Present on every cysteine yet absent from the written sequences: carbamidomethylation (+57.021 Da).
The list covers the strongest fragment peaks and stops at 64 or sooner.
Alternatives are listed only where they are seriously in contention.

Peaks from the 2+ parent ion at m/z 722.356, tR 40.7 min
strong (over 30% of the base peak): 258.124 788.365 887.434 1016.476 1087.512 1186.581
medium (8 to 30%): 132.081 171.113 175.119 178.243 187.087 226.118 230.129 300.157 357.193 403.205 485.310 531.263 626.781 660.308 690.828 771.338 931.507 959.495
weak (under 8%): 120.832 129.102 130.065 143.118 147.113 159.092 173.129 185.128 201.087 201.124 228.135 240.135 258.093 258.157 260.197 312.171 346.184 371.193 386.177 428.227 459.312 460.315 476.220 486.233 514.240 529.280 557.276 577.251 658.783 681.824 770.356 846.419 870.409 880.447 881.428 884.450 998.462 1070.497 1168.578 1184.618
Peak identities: 175.12 (y1), 346.18 (y3), 403.21 (y4), 531.26 (y5), 660.31 (y6), 788.37 (y7), 887.43 (y8), 1016.48 (y9), 1087.51 (y10), 1186.58 (y11), 258.12 (b2), 357.19 (b3), 428.23 (b4), 557.28 (b5), 386.18 (y4-NH3), 514.24 (y5-NH3), 770.36 (y7-H2O), 771.34 (y7-NH3), 870.41 (y8-NH3), 998.46 (y9-H2O), 1070.50 (y10-NH3), 1168.58 (y11-H2O), 230.13 (a2), 529.28 (a5), 143.12 (int(VA-CO)), 171.11 (int(VA)), 201.09 (int(AE)), 228.14 (int(VQ)), 300.16 (int(VAE)), 486.23 (int(WVAE)), 159.09 (W immonium)
Proposed peptide: AWVAEVQEQGGNR
Assignment confidence: high, 99%
Theoretical neutral mass: 1442.6902 Da; Intensity explained: 72%; Backbone bonds with an ion: 10 of 12; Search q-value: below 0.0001; Observed mass: 1442.697 Da; Residues whose order the peaks leave open: A1-W2, G11-N12

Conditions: Source organism: Moorella thermoacetica ATCC 39073. Sample details: strain: ATCC 39073. Digestion enzyme: trypsin. Spectra were recorded on Orbitrap Fusion Lumos using HCD fragmentation.